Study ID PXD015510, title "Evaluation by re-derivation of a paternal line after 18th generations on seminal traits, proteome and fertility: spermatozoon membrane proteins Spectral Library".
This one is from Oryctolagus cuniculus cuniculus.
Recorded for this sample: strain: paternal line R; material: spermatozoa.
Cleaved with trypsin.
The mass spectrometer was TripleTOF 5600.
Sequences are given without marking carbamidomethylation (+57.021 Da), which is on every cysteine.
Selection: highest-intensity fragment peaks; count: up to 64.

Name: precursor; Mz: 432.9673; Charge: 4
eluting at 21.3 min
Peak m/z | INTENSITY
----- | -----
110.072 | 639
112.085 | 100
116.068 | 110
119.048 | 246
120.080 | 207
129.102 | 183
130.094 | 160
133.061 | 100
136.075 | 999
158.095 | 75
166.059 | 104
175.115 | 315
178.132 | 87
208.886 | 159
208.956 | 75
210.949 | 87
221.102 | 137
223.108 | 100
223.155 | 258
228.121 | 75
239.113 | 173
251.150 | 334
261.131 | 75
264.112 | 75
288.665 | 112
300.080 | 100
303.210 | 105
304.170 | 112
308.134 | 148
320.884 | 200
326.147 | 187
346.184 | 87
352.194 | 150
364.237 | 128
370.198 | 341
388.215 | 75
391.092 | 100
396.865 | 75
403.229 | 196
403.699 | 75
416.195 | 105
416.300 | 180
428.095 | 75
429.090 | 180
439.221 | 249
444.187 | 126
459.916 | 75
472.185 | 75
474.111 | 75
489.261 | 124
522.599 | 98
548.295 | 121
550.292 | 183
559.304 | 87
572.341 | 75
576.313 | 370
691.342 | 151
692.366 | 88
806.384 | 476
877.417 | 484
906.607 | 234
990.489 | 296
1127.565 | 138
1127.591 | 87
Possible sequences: {"YSTHLHLADDCLKR": "high"}
Modified residues: only the fixed ones
Molecular formula: C74H117N23O23S
Calculated monoisotopic mass: 1727.8413 Da
Matched intensity: 44%
Cleavages seen: 9 of 13
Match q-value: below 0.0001
Peaks accounted for: 136.075 (immonium Y) | 110.072 (immonium H) | 877.417 (y7) | 806.384 (y6) | 990.489 (y8) | 439.221 (y7 2+) | 326.147 (internal STH) | 416.300 (y3) | 691.342 (y5) | 308.134 (internal STH-H2O) | 1127.565 (y9) | 364.237 (internal LHL) | 288.665 (y4 2+) | 303.210 (y2) | 223.108 (a2) | 391.092 (internal DDC) | 522.599 (y13 3+) | 559.304 (y4-NH3) | 346.184 (y5 2+) | 158.095 (y1-NH3) | 403.699 (y6 2+)